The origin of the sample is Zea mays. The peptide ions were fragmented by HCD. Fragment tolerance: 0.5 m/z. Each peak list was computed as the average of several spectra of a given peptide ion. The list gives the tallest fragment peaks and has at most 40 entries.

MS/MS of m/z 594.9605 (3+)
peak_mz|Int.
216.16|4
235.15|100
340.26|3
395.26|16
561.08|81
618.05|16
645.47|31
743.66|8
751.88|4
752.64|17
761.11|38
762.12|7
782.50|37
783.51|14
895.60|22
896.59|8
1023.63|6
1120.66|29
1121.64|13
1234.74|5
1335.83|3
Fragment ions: a2 (235.15); y9++ (561.08); y13++ (761.11); y6 (782.50); y5 (645.47); y9 (1120.66); y7 (895.60); y13-NH3++ (752.64); y10++ (618.05); y3 (395.26); y6 isotope (783.51); y9 isotope (1121.64); y7 isotope (896.59); y8 (1023.63); y10 (1234.74); y13-H2O++ (751.88); y11 (1335.83)
Putative peptide: DFGQTNPQLHHLGYR (high)
Modifications: none | Calculated mass: 1781.8598 Da | Explained intensity: 95% | Bond coverage: 9 of 14